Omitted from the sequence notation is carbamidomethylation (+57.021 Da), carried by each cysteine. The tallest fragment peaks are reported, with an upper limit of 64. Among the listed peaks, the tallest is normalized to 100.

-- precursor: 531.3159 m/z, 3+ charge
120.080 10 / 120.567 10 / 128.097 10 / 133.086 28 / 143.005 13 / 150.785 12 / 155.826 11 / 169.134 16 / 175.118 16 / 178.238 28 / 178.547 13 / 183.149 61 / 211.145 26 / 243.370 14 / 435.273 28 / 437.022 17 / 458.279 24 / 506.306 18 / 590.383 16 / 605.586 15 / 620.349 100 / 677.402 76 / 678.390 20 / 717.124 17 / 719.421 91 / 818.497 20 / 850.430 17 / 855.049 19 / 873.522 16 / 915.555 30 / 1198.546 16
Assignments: 175.118: y1 +R; 435.273: y3 +LF; 506.306: y4 +A; 620.349: y5 +N; 719.421: y6 +V; 818.497: y7 +V; 915.555: y8 +P; 458.279: y8²⁺; 677.402: b8; 873.522: b10 +PV; 183.149: PL-CO internal; 211.145: PL internal; 120.080: F immonium
Peptide matches:
  APLVPAGAPVVNALFR: 90%
Chemical formula: C75H122N20O18 | Explained intensity: 64% | Backbone bonds with an ion: 7 of 15 | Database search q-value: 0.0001 | Source protein: Inositol-3-phosphate synthase (LOC113499177, A0A7E5W4A1) | Position in protein: 466-481 | Taxon: Trichoplusia ni | Measured neutral mass: 1590.926 Da

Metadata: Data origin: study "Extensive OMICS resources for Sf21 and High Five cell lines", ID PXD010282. Species listed for the study: Spodoptera frugiperda and Trichoplusia ni. Experimental condition: strain: High Five; material: cells; extract: tryptic peptides, high pH reversed-phase prefractionated; method: MaxQuant Andromeda peak list, HCD FTMS. Cleavage enzyme: trypsin. Fragment peaks have been charge-reduced to 1+ wherever their charge could be determined.